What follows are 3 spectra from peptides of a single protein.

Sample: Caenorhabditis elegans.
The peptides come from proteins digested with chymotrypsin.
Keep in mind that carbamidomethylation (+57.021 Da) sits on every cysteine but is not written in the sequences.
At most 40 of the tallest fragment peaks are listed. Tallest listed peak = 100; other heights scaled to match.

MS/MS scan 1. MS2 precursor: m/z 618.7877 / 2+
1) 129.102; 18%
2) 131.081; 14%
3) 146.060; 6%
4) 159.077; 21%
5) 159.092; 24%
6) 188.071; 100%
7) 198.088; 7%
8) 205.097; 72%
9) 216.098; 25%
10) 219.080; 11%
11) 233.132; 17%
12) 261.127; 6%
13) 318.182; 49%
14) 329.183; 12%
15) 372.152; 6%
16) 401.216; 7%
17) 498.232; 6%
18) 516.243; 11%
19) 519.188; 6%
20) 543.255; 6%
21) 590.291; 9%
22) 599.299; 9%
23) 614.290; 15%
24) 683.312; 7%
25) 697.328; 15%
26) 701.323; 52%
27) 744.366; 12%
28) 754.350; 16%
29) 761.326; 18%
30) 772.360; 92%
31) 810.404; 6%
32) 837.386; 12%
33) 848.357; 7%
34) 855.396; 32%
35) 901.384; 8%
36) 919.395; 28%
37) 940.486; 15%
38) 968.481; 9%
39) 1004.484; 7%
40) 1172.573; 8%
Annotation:
- b9, 772.360
- y1, 205.097
- b8, 701.323
- y2, 318.182
- b10-64, 855.396
- b10, 919.395
- b3, 216.098
- immonium W, 159.092
- b2, 159.077
- int. M[Oxidation]L-28, 233.132
- b9-18, 754.350
- a2, 131.081
- a9, 744.366
- int. AM[Oxidation], 219.080
- b6, 516.243
- b11-64, 968.481
- b10-18, 901.384
- b8-18, 683.312
- b3-18, 198.088
- b5, 401.216
- b6-18, 498.232
- int. DGQA, 372.152
- int. M[Oxidation]L, 261.127
Suggested sequence: ASGGKDGQAM[Oxidation]LW
Probability correct: 99%

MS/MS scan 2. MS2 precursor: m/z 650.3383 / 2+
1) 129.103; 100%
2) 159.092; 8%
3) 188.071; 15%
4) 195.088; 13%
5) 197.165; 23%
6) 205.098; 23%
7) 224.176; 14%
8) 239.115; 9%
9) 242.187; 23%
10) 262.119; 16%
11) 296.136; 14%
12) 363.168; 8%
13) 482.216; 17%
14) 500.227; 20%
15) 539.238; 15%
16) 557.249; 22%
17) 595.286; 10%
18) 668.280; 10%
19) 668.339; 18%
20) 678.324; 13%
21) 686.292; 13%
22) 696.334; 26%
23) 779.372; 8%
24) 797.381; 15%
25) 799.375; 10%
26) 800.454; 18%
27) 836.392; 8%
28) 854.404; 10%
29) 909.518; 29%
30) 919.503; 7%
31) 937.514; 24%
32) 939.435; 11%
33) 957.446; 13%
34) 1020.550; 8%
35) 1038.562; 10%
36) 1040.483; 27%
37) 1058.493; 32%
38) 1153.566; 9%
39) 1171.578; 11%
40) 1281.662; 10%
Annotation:
- y10, 1058.493
- a9, 909.518
- y10-18, 1040.483
- b9, 937.514
- b2, 242.187
- y1, 205.098
- y5, 557.249
- y4, 500.227
- b8, 800.454
- y4-18, 482.216
- y2, 262.119
- y5-18, 539.238
- b2-18, 224.176
- int. GHT, 296.136
- y6, 686.292
- y9, 957.446
- int. GH, 195.088
- y11, 1171.578
- y9-18, 939.435
- y7, 799.375
- b10, 1038.562
- y6-18, 668.280
- int. HT, 239.115
- y11-18, 1153.566
- b10-18, 1020.550
- y3, 363.168
- immonium W, 159.092
- b9-18, 919.503
Suggested sequence: KLTGTLEGHTGW
Probability correct: 99%

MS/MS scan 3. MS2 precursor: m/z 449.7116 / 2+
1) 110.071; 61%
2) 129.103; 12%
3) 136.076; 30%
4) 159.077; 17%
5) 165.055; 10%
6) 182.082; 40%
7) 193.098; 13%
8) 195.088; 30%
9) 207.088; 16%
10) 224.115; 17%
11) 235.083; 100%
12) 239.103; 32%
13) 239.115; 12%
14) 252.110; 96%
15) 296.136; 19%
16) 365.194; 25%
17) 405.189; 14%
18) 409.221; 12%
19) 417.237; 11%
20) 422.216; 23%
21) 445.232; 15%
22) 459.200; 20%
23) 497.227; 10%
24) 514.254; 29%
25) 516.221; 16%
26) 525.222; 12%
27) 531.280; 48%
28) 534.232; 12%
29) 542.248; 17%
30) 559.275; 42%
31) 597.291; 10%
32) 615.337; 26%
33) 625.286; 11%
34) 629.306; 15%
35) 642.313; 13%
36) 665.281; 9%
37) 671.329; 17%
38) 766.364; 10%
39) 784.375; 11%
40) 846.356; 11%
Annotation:
- b2-17, 235.083
- b2, 252.110
- immonium H, 110.071
- a5, 531.280
- b5, 559.275
- y1, 182.082
- y2, 239.103
- int. GH, 195.088
- immonium Y, 136.076
- b3, 365.194
- b4, 422.216
- y4-18, 459.200
- int. GHT, 296.136
- int. TG, 159.077
- b5-17, 542.248
- a2, 224.115
- y5-18, 516.221
- int. HIGH, 445.232
- y6-18, 629.306
- b4-17, 405.189
- b6-18, 642.313
- y5, 534.232
- int. HT, 239.115
- int. IGHT, 409.221
- y7, 784.375
- y7-18, 766.364
Suggested sequence: NHIGHTGY
Probability correct: 99%

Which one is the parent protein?
Small ribosomal subunit protein RACK1 (rack-1, Q21215).

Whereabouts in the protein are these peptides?
KLTGTLEGHTGW (7-18), NHIGHTGY (193-200), ASGGKDGQAMLW (214-225).

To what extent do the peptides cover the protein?
Covered residues: 32/325 (10%).